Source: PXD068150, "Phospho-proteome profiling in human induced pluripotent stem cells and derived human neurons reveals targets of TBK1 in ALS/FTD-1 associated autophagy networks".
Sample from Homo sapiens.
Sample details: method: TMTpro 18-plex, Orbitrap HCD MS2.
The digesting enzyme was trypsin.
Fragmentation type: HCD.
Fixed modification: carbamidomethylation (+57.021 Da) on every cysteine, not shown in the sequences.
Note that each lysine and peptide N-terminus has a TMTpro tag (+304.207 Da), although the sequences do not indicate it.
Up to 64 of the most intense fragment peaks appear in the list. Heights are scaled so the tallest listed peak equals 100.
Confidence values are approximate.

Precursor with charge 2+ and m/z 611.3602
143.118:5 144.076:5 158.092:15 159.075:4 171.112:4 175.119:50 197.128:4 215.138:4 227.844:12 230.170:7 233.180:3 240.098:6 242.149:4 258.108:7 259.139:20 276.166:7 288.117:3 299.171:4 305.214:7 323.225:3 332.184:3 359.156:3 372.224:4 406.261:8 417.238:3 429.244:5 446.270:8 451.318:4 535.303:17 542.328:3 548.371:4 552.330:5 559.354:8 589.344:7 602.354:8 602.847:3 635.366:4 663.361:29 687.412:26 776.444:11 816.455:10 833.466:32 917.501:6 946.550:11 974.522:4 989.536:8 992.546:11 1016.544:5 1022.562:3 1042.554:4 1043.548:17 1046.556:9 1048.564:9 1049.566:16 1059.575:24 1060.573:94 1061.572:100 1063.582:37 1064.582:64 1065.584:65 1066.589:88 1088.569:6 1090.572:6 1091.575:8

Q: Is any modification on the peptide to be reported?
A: No, none to report.

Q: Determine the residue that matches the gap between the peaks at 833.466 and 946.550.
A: The separation is 113.084, consistent with leucine or isoleucine (L/I) at residue mass 113.084.

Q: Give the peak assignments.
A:
  175.119 y1 +R
  276.166 y2 +T
  446.270 y4 +GL
  559.354 y5 +L
  687.412 y6 +Q
  816.455 y7 +E
  406.261 b1 +T
  535.303 b2 +E
  663.361 b3 +Q
  776.444 b4 +L
  833.466 b5 +G
  946.550 b6 +L
  158.092 y1-NH3
  259.139 y2-NH3
  372.224 y3-NH3
  429.244 y4-NH3
  542.328 y5-NH3
  635.366 a3
  602.354 parent-H2O(2+)
  602.847 parent-NH3(2+)
  299.171 QLG internal
  305.214 whole tag

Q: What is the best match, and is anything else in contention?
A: TEQLGLTR
Certainty: 0.99